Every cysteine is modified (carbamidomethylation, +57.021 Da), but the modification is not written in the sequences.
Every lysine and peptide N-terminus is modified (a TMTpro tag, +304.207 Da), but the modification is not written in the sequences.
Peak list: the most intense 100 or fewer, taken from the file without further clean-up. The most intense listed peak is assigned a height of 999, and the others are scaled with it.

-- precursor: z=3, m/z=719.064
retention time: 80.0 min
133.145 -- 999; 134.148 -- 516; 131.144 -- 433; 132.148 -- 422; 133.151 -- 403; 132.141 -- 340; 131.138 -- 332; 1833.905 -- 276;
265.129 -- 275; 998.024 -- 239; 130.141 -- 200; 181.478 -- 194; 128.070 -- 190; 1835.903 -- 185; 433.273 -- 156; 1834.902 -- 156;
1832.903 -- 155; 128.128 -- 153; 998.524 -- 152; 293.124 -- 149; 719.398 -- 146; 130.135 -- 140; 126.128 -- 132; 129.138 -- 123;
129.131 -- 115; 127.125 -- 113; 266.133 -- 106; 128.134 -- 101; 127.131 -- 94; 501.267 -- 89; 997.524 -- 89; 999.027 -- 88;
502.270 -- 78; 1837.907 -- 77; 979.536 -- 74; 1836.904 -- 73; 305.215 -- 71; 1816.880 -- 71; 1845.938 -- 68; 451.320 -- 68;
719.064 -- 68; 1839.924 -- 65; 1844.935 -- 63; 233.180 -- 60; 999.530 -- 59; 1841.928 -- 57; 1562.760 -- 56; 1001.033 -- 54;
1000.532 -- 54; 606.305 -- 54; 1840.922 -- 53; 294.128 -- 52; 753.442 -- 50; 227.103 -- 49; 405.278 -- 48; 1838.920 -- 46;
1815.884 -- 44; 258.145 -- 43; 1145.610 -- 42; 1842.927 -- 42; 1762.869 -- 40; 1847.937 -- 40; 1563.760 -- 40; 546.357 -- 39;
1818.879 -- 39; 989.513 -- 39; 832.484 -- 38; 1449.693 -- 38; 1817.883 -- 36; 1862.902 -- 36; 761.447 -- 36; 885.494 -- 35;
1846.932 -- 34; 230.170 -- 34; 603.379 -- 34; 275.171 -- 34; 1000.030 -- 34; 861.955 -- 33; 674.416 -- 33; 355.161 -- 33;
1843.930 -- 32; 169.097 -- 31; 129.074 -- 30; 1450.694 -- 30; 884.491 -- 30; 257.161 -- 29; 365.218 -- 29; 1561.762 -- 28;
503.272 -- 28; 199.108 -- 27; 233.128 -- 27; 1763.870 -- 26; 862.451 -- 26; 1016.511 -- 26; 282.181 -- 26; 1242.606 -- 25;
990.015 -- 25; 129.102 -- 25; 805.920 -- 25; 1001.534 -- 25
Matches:
  QLGASAMGRPEGSSAK (confidence 0.99)
Molecular formula: C78[13C]14H157N23[15N]4O29S
Theoretical neutral mass: 2154.1712 Da
Protein match: Tetratricopeptide repeat protein 39B (Ttc39b, Q8BYY4)
Species: Mus musculus
Precursor neutral mass: 2154.170 Da
Assignments:
  126.128 reporter ion
  127.125 reporter ion
  127.131 reporter ion
  128.128 reporter ion
  128.134 reporter ion
  129.131 reporter ion
  129.138 reporter ion
  130.135 reporter ion
  130.141 reporter ion
  131.138 reporter ion
  131.144 reporter ion
  132.141 reporter ion
  132.148 reporter ion
  133.145 reporter ion
  133.151 reporter ion
  134.148 reporter ion
  305.215 intact tag
  405.278 a1
  433.273 b1
  451.320 y1
  546.357 b2
  603.379 b3
  674.416 b4
  719.064 p+++
  719.398 p+++ isotope
  753.442 y5
  761.447 b5
  832.484 b6
  861.955 y15++
  862.451 y15++ isotope
  979.536 y7

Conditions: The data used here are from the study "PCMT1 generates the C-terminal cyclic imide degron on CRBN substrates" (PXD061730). The study's record names Homo sapiens and Mus musculus. Conditions of this sample: run type: fraction series; material: hippocampus; tmt channels: wild type and Crbn knockout mice (4 each); fraction: 14. The peptides result from digestion with trypsin. Tandem mass spectra were obtained on Orbitrap Eclipse by means of HCD fragmentation.